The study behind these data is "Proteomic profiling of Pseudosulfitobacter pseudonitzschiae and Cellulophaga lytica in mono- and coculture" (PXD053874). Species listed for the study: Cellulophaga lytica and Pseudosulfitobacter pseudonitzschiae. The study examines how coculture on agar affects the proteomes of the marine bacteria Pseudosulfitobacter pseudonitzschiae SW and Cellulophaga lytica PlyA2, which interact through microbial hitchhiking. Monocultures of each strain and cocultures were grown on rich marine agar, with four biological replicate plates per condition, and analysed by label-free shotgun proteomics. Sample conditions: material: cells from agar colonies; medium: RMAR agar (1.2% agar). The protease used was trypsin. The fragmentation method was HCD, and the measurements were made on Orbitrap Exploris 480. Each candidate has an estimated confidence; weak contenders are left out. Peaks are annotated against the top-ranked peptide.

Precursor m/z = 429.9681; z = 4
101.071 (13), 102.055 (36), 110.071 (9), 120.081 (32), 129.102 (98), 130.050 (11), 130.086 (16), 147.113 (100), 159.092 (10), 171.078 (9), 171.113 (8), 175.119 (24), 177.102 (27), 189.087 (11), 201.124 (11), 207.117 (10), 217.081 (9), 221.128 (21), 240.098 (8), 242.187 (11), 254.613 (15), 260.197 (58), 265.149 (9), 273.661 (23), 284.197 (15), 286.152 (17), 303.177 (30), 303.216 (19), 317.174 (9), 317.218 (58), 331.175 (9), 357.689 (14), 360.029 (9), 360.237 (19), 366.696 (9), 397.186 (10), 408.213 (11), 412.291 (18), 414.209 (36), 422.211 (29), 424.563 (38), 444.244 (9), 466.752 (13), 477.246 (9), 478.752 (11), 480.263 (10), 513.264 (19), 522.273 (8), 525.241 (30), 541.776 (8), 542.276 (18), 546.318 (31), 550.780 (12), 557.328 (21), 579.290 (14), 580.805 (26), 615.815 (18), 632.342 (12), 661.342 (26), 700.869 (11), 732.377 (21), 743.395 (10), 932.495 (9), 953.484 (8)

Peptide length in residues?
The peptide is 15 residues long.

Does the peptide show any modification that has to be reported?
No.

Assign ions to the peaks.
101.071 is Imm-Q; 102.055 is Imm-E; 110.071 is Imm-H; 120.081 is Imm-F; 175.119 is y1; 177.102 is a2; 286.152 is y2-NH3; 303.177 is y2; 357.689 is b6^2; 414.209 is y3-NH3; 422.211 is b7^2; 477.246 is int(PHEL); 478.752 is b8^2; 480.263 is b4; 513.264 is b9-H2O^2; 522.273 is b9^2; 541.776 is b10-H2O^2; 550.780 is b10^2; 579.290 is b11^2

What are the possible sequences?
GFKFPHELSGGEQQR
Chance of being right: 99%

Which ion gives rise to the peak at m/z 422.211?
m/z 422.211 = b7^2; the first 7 residues (GFKFPHE), charge 2+.